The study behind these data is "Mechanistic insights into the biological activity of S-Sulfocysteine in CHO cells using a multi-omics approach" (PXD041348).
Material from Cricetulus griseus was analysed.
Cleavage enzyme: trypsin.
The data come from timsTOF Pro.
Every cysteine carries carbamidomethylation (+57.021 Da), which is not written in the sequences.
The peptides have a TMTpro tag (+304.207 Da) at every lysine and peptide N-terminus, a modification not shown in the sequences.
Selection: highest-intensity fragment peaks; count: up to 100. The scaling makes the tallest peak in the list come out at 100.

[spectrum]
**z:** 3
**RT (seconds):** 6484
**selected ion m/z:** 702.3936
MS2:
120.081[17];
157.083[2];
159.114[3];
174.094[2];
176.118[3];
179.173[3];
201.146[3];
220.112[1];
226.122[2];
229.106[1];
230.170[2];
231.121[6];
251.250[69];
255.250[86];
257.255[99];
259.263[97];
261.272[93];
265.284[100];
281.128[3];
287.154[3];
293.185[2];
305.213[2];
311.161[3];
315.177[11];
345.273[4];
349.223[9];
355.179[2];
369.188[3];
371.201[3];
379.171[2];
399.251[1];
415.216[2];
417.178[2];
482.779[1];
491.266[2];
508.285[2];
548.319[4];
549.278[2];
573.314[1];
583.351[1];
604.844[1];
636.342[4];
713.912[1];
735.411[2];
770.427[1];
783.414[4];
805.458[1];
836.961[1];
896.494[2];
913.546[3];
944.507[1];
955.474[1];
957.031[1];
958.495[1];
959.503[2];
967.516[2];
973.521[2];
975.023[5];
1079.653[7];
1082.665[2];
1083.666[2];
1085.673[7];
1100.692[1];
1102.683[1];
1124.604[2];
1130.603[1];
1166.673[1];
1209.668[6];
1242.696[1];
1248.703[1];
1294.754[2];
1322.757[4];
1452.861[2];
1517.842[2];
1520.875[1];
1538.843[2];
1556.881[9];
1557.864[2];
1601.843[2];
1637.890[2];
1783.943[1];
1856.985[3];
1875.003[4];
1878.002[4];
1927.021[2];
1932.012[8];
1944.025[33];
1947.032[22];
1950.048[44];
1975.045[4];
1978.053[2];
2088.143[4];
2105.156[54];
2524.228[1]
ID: EDKNNLFSVQFR
Assignment confidence: highly likely, 90%
Close rivals: none
Molecular formula: C82[13C]14H151N21[15N]4O27
Monoisotopic mass: 2104.1562 Da
Error: +1.3 ppm
Explained intensity: 13%
Bond coverage: 7 of 11
Order taken from the database: E1-D2, V9-R12
Labelled peaks:
mz,ion
120.081,imm(F)
305.213,cleaved tag
482.779,b3-NH3(2+)
548.319,b4(2+)
549.278,b2
636.342,y5
735.411,b7(2+)
770.427,b8-NH3(2+)
783.414,y6
896.494,y7
957.031,b11-H2O(2+)
1124.604,y9
1209.668,b5
1294.754,a6
1322.757,b6
1538.843,b8-H2O
1556.881,b8
1637.890,b9-H2O
2105.156,precursor